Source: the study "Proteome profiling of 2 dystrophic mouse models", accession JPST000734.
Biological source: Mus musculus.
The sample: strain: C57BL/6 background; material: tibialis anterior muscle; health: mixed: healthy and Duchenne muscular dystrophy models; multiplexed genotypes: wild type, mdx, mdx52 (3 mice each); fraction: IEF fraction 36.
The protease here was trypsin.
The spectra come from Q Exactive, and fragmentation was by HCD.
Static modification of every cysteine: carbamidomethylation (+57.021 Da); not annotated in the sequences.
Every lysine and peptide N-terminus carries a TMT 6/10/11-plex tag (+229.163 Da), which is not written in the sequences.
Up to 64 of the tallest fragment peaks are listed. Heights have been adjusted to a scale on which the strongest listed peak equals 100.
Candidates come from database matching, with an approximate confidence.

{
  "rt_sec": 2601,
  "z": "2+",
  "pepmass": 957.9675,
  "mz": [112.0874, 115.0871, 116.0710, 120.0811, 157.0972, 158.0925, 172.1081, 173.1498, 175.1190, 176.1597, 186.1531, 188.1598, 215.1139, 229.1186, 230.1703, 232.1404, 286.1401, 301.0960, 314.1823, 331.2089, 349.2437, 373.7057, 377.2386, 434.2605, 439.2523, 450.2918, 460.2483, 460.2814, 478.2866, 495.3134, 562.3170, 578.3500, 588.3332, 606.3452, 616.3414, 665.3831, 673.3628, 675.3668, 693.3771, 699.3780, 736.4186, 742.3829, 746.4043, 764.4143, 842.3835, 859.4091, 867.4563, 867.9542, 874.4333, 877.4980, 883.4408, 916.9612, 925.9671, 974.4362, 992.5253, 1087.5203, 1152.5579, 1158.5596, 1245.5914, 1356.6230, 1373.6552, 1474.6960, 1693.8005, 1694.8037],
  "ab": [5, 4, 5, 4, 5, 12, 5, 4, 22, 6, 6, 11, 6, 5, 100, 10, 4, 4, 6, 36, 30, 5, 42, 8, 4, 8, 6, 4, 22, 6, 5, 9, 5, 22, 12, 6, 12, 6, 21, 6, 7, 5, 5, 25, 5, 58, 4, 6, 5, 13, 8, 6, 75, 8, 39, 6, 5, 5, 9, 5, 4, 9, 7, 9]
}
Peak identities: 175.1190 = y1 +R; 232.1404 = y2 +G; 331.2089 = y3 +V; 460.2483 = y4 +E; 616.3414 = y6 +GV; 377.2386 = b1 +F; 478.2866 = b2 +T; 606.3452 = b3 +Q; 693.3771 = b4 +S; 764.4143 = b5 +A; 877.4980 = b6 +L; 992.5253 = b7 +D; 1152.5579 = b8 +C; 1356.6230 = b10 +M[+15.9949]G; 158.0925 = y1-NH3; 215.1139 = y2-NH3; 314.1823 = y3-NH3; 699.3780 = y7-CH4SO; 859.4091 = y8-CH4SO; 974.4362 = y9-CH4SO; 1087.5203 = y10-CH4SO; 1158.5596 = y11-CH4SO; 1245.5914 = y12-CH4SO; 1373.6552 = y13-CH4SO; 1474.6960 = y14-CH4SO; 588.3332 = b3-H2O; 675.3668 = b4-H2O; 746.4043 = b5-H2O; 349.2437 = a1; 450.2918 = a2; 578.3500 = a3; 665.3831 = a4; 736.4186 = a5; 925.9671 = prec-CH4SO 2+; 157.0972 = GV internal; 229.1186 = LD internal; 286.1401 = GVE internal; 112.0874 = R-NH3 immonium; 120.0811 = F immonium; 230.1703 = whole tag
Suggested sequence: FTQSALDCM[+15.9949]GVEVGR [near certain, 99%]
Modified residues: oxidation on M9; Chemical formula: C77[13C]4H132N21[15N]O27S2; Precursor mass error: +1.4 ppm; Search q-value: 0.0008; Source protein: Dynactin subunit 1 (Dctn1, O08788); Location: 752-766; Neutral mass: 1913.920 Da; Order not fixed by the main ion series: none